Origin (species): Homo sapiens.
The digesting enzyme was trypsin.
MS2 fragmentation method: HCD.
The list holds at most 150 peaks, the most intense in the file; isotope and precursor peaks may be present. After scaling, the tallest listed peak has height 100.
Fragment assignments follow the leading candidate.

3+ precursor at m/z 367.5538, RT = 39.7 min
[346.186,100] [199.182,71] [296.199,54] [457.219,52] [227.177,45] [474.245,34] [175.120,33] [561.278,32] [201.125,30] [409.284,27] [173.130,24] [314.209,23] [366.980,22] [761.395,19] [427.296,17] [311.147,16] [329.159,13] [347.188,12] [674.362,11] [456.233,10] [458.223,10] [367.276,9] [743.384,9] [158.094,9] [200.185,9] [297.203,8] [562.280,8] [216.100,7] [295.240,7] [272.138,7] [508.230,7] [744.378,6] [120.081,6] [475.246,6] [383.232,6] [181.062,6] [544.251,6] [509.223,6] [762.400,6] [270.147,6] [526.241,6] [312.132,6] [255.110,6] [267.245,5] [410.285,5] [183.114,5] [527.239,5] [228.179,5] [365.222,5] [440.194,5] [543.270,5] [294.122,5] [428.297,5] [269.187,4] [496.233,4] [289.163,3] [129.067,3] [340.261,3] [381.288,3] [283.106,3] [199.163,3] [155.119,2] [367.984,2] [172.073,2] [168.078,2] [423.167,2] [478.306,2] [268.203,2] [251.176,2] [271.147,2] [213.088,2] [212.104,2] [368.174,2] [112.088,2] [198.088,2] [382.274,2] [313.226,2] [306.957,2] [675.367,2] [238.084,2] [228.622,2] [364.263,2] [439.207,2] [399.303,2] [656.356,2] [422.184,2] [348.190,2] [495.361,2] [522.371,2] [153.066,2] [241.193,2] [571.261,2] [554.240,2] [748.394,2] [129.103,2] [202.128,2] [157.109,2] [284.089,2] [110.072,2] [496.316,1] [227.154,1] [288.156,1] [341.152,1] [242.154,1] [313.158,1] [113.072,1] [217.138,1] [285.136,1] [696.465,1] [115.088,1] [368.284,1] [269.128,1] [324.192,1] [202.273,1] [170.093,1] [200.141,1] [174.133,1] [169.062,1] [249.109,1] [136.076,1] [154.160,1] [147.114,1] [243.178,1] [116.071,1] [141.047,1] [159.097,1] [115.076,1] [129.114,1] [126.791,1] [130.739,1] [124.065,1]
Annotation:
y(1) +R: 175.120
y(2) +N: 289.163
y(3) +G: 346.186
y(4) +Q: 474.245
y(5) +S: 561.278
y(6) +L: 674.362
y(7) +S: 761.395
b(2) +LL: 227.177
b(3) +I: 340.261
b(4) +S: 427.296
y(1)-18: 157.109
y(1)-17: 158.094
y(2)-17: 272.138
y(3)-17: 329.159
y(4)-18: 456.233
y(4)-17: 457.219
y(5)-18: 543.270
y(5)-17: 544.251
y(6)-18: 656.356
y(7)-18: 743.384
b(4)-18: 409.284
b(5)-18: 522.371
a(2): 199.182
internal-GN: 172.073
internal-IS-28: 173.130
internal-IS-18: 183.114
internal-SQ-18: 198.088
internal-IS: 201.125
internal-SQ: 216.100
internal-SLS-18: 270.147
internal-SLS: 288.156
internal-LIS-18: 296.199
internal-LIS: 314.209
immonium R-17: 112.088
immonium R: 129.114
y(1)-17 13C: 159.097
internal-IS-28 13C: 174.133
a(2) 13C: 200.185
internal-IS 13C: 202.128
b(2) 13C: 228.179
internal-LIS-18 13C: 297.203
y(3) 13C: 347.188
y(3) 13C2: 348.190
b(4)-18 13C: 410.285
b(4) 13C: 428.297
y(4)-17 13C: 458.223
y(4) 13C: 475.246
y(5) 13C: 562.280
y(6) 13C: 675.367
y(7) 13C: 762.400
Peptide: LLISLSQGNR, 99%
Mods: none | Precursor error: +4.2 ppm | Share of listed intensity explained: 76% | Bonds covered: 8 of 9 | Order taken from the database: none